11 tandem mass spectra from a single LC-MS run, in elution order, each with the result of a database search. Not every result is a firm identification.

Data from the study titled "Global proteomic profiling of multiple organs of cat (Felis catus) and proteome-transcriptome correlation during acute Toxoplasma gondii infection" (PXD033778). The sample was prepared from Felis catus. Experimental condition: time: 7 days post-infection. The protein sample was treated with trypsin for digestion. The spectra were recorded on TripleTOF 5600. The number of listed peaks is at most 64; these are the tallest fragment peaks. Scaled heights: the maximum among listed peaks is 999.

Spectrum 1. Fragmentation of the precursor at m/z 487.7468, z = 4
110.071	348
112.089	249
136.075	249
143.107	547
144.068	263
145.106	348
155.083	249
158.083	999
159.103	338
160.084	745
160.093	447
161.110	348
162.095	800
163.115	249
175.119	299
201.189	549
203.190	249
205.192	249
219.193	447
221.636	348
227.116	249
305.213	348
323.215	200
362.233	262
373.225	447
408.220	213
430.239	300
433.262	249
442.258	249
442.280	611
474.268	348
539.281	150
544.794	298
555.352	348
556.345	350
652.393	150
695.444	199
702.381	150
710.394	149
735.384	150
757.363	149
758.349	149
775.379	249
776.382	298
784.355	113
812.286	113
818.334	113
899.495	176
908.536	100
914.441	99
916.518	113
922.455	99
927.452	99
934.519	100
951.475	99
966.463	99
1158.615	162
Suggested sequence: (itraq8)-HLMETPANEM(ox)TPTR
Est. probability: 75%
Other contenders: (itraq8)-HLM(ox)ETPANEMTPTR (15%)
Taxon: Felis catus; Observed mass: 1946.958 Da
Explained peaks (top candidate): [(175.119, "y1"), (373.225, "y3"), (474.268, "y4"), (442.280, "b1"), (221.636, "b1++"), (555.352, "b2"), (408.220, "b4++"), (110.071, "immonium H"), (305.213, "whole tag")]

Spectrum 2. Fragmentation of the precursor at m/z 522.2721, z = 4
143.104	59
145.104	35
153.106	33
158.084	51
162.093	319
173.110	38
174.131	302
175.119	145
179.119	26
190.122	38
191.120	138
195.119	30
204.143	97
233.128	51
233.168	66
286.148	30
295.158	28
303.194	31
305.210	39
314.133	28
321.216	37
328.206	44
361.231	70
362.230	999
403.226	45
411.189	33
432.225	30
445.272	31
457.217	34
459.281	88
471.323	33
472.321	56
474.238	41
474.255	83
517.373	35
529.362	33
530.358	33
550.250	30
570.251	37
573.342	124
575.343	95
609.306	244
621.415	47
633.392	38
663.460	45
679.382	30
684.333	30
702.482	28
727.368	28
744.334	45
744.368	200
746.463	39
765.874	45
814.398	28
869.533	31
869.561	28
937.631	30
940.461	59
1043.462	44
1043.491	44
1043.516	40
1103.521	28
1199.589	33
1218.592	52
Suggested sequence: (itraq8)-GPPPTDPYGRPPPYDR
Est. probability: 90%
Molecular formula: C88[13C]7H140N25[15N]O27; Taxon: Felis catus; Observed mass: 2085.059 Da
Explained peaks: [(175.119, "y1"), (744.368, "y6"), (609.306, "y10++"), (765.874, "y13++"), (814.398, "y14++"), (362.230, "b1"), (459.281, "b2"), (940.461, "y8-NH3"), (1103.521, "y9-NH3"), (1199.589, "y10-H2O"), (314.133, "int. PTD"), (411.189, "int. PPTD"), (305.210, "whole tag")]

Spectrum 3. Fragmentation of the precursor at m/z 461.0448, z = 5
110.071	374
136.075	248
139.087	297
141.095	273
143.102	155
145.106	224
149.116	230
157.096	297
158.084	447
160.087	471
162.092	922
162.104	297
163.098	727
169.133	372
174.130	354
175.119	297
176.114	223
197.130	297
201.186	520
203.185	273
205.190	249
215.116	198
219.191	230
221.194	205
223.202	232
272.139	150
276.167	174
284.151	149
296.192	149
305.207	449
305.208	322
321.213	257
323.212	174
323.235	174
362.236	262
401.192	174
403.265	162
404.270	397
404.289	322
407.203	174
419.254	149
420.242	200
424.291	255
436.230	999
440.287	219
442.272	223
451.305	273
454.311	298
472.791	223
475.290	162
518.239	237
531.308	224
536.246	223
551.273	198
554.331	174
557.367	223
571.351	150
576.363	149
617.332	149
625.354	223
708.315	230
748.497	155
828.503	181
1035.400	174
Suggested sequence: (itraq8)-VAK(itraq8)PVVEM(ox)DGDEMTR
Est. probability: 90%
Molecular formula: C83[13C]14H165N25[15N]2O32S2; Taxon: Felis catus; Observed mass: 2300.188 Da
Explained peaks: [(175.119, "y1"), (276.167, "y2"), (407.203, "y3"), (536.246, "y4"), (454.311, "b3++"), (518.239, "y4-H2O"), (1035.400, "y9-CH4SO")]

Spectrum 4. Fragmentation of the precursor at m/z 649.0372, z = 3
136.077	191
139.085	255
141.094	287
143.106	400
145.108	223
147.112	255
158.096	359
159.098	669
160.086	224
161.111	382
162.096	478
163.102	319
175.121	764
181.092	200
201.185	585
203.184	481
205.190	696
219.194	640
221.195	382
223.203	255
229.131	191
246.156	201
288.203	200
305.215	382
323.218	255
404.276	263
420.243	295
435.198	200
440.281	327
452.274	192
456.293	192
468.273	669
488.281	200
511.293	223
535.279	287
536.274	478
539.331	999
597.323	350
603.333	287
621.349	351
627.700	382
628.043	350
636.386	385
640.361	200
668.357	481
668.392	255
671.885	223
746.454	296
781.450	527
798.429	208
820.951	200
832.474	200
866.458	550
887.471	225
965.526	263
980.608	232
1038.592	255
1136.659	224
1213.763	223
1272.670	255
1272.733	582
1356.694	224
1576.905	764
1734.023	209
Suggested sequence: (itraq8)-YEALK(itraq8)EPM(ox)IAR
Est. probability: 99%
Molecular formula: C73[13C]14H145N21[15N]2O24S; Taxon: Felis catus; Observed mass: 1944.090 Da
Explained peaks: [(175.121, "y1"), (246.156, "y2"), (603.333, "y5"), (468.273, "b1"), (597.323, "b2"), (668.357, "b3"), (781.450, "b4"), (1213.763, "b5"), (671.885, "b6++"), (158.096, "y1-NH3"), (229.131, "y2-NH3"), (539.331, "y5-CH4SO"), (440.281, "a1"), (640.361, "a3"), (136.077, "immonium Y"), (305.215, "whole tag")]

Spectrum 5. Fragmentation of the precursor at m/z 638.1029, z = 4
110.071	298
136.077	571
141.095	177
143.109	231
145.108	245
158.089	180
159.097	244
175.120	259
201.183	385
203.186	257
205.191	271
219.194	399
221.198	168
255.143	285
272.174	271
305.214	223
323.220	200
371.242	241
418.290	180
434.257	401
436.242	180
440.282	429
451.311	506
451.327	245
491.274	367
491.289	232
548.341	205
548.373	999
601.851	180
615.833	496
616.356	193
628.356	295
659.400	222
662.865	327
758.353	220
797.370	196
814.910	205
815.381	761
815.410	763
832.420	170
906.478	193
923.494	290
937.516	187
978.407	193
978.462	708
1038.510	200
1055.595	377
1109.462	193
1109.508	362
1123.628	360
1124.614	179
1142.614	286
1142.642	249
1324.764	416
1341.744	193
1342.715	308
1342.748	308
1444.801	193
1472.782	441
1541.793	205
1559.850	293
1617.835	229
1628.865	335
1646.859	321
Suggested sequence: (itraq8)-MAEMRPPLIESSINQPK(itraq8)
Est. probability: 90%
Molecular formula: C97[13C]14H189N29[15N]2O32S2; Taxon: Felis catus; Observed mass: 2548.382 Da
Explained peaks: [(451.311, "y1"), (548.373, "y2"), (615.833, "b8++"), (1472.782, "b10"), (1559.850, "b11"), (1646.859, "b12"), (659.400, "y3-NH3"), (1541.793, "b11-H2O"), (1628.865, "b12-H2O"), (814.910, "b12-H2O++"), (815.410, "b12-NH3++"), (1444.801, "a10"), (305.214, "whole tag")]

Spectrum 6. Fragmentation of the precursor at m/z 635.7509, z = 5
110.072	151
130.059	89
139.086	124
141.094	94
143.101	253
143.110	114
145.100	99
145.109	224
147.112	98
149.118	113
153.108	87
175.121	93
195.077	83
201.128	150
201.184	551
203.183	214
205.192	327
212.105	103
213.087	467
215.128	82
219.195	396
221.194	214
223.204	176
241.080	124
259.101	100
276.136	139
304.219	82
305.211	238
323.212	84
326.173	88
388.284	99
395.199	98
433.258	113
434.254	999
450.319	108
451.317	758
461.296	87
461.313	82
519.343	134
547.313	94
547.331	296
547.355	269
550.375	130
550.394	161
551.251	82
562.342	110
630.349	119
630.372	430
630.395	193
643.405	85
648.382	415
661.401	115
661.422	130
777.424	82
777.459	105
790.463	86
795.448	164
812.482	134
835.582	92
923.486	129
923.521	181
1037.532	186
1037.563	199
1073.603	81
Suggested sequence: (itraq8)-ELTFQNPDLSEVK(itraq8)EEEQVK(itraq8)
Est. probability: 90%
Molecular formula: C119[13C]21H228N33[15N]3O46; Taxon: Felis catus; Observed mass: 3173.718 Da
Explained peaks: [(451.317, "y1"), (550.394, "y2"), (434.254, "b1"), (547.331, "b2"), (648.382, "b3"), (795.448, "b4"), (923.521, "b5"), (1037.563, "b6"), (661.422, "y3-NH3"), (790.463, "y4-NH3"), (630.372, "b3-H2O"), (777.459, "b4-H2O"), (519.343, "a2"), (326.173, "int. PDL"), (305.211, "whole tag")]

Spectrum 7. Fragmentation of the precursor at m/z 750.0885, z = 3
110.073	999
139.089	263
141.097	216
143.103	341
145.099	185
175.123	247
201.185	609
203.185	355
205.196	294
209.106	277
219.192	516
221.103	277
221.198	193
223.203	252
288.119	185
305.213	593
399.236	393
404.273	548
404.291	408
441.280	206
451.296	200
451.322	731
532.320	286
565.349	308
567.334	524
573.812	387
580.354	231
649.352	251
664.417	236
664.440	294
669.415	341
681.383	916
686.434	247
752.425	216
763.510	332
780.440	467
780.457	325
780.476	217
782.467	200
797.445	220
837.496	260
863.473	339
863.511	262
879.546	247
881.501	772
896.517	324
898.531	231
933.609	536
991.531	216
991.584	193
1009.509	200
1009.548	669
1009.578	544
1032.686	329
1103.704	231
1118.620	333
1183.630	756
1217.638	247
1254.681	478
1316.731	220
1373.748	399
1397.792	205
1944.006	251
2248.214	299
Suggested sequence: (itraq8)-GLGHQVATDALVAMEK(itraq8)
Est. probability: 90%
Molecular formula: C84[13C]14H166N26[15N]2O29S; Taxon: Felis catus; Observed mass: 2247.244 Da
Explained peaks: [(451.322, "y1"), (580.354, "y2"), (881.501, "y5"), (797.445, "b5"), (399.236, "b5++"), (896.517, "b6"), (1183.630, "b9"), (1254.681, "b10"), (863.511, "y5-H2O"), (780.440, "b5-NH3"), (288.119, "int. ATD"), (110.073, "immonium H"), (305.213, "whole tag")]

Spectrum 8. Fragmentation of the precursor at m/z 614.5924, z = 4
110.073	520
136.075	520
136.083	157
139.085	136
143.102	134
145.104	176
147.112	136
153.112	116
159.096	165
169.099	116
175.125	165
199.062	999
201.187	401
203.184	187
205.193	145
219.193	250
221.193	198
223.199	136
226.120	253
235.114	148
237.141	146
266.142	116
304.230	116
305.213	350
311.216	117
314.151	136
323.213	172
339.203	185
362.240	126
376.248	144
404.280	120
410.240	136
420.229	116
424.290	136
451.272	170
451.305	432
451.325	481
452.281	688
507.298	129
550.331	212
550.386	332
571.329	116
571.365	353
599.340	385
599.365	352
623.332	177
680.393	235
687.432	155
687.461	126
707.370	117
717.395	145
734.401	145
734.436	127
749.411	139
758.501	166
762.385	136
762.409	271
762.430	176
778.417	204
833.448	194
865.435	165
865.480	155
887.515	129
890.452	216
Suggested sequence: (itraq8)-FFYAGTPPAGLAAEAHVK(itraq8)
Est. probability: 90%
Molecular formula: C102[13C]14H175N27[15N]2O29; Taxon: Felis catus; Observed mass: 2454.340 Da
Explained peaks: [(451.325, "y1"), (550.386, "y2"), (687.432, "y3"), (887.515, "y5"), (452.281, "b1"), (599.340, "b2"), (762.409, "b3"), (833.448, "b4"), (424.290, "a1"), (571.365, "a2"), (226.120, "int. PAG"), (339.203, "int. PAGL"), (410.240, "int. PAGLA"), (110.073, "immonium H"), (136.075, "immonium Y"), (305.213, "whole tag")]

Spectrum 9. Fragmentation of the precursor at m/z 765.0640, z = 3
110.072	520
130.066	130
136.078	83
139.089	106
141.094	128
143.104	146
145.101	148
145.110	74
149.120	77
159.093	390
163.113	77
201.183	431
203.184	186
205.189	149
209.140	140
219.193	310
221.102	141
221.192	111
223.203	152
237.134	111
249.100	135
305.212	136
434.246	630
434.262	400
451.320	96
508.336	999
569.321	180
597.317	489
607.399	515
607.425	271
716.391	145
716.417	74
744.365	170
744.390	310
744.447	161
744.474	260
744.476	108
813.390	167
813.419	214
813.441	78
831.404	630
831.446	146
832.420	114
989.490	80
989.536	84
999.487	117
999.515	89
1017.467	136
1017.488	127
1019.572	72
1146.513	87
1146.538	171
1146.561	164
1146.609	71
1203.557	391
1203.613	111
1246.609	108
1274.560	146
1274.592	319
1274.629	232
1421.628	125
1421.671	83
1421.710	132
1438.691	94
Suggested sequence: (itraq8)-EYFSWEGAFQHVGK(itraq8)
Est. probability: 99%
Molecular formula: C94[13C]14H153N25[15N]2O28; Observed mass: 2292.170 Da
Explained peaks: [(451.320, "y1"), (508.336, "y2"), (607.399, "y3"), (744.474, "y4"), (434.262, "b1"), (597.317, "b2"), (744.390, "b3"), (831.404, "b4"), (1017.488, "b5"), (1146.538, "b6"), (1203.557, "b7"), (1274.592, "b8"), (1421.671, "b9"), (813.419, "b4-H2O"), (999.487, "b5-H2O"), (569.321, "a2"), (716.391, "a3"), (1246.609, "a8"), (209.140, "int. HV-CO"), (237.134, "int. HV"), (110.072, "immonium H"), (136.078, "immonium Y"), (159.093, "immonium W"), (305.212, "whole tag")]

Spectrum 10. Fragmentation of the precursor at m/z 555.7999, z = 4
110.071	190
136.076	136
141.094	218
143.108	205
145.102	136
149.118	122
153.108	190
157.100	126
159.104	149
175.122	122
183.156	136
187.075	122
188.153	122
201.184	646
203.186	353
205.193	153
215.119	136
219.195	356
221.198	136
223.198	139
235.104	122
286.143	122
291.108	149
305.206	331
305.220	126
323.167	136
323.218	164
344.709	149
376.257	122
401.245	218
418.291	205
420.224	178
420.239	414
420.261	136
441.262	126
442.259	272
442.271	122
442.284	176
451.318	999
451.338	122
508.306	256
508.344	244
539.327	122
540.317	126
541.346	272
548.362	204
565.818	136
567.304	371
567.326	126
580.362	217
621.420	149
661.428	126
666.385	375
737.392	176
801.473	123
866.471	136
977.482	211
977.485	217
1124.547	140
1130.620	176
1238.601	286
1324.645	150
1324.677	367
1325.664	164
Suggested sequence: (itraq8)-HVFIVDDFESFEK(itraq8)
Est. probability: 99%
Molecular formula: C90[13C]14H154N22[15N]2O29; Taxon: Felis catus; Observed mass: 2219.170 Da
Explained peaks: [(451.318, "y1"), (580.362, "y2"), (442.271, "b1"), (541.346, "b2"), (344.709, "b3++"), (401.245, "b4++"), (508.306, "b6++"), (1130.620, "b7"), (565.818, "b7++"), (110.071, "immonium H")]

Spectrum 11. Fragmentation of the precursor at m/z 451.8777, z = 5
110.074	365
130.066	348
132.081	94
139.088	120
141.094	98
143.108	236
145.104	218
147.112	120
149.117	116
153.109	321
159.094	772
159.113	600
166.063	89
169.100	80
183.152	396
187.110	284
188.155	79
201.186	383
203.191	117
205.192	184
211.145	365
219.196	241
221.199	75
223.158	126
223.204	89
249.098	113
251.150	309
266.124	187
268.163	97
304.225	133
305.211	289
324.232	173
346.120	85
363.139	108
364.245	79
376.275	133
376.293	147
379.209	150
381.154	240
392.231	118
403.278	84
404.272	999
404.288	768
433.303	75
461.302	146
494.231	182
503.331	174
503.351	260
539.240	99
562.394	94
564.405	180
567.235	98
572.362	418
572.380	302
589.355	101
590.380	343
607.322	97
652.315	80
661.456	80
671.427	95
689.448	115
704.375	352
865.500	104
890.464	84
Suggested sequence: (itraq8)-VVSVLPILHQDWLK(itraq8)
Est. probability: 90%
Molecular formula: C93[13C]14H175N25[15N]2O25; Observed mass: 2254.352 Da
Explained peaks: [(564.405, "y2"), (865.500, "y4"), (404.288, "b1"), (503.351, "b2"), (590.380, "b3"), (689.448, "b4"), (572.362, "b3-H2O"), (671.427, "b4-H2O"), (376.293, "a1"), (562.394, "a3"), (661.456, "a4"), (379.209, "int. LHQ"), (381.154, "int. HQD"), (567.235, "int. HQDW"), (704.375, "int. PILHQD"), (110.074, "immonium H"), (159.094, "immonium W"), (305.211, "whole tag")]